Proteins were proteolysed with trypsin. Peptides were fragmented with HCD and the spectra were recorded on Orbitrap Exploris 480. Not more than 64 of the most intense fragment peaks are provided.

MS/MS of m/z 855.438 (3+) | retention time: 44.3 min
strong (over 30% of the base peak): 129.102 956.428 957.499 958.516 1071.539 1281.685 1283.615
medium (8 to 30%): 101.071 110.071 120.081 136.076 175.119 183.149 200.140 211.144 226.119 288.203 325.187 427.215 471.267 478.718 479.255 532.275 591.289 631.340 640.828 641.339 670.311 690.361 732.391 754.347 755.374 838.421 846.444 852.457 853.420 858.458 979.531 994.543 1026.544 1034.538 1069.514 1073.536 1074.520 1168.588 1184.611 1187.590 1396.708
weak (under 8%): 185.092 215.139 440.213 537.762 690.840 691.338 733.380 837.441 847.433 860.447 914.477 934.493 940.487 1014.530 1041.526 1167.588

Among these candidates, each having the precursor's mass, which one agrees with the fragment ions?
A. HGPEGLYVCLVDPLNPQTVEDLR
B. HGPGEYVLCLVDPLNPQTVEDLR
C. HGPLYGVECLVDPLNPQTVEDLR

Answer: A

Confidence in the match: 0.90
Peak identities:
imm. Q	101.07
imm. H	110.07
imm. Y	136.08
y1	175.12
int. PL-CO	183.15
int. PL	211.14
int. PQ	226.12
y2	288.20
int. PLN	325.19
b8 2+	427.22
int. DPLN	440.21
b9 2+	478.72
y8 2+	479.26
y4	532.28
b6	591.29
y5	631.34
y11 2+	641.34
b13 2+	690.84
b13 2+ iso1	691.34
y6	732.39
b7	754.35
y15-H2O 2+	847.43
b8	853.42
y7	860.45
y8-NH3	940.49
b9	956.43
y8	957.50
b10	1069.51
y9	1071.54
y10-NH3	1167.59
b11	1168.59
y10	1184.61
y11	1281.69
b12	1283.62
y12	1396.71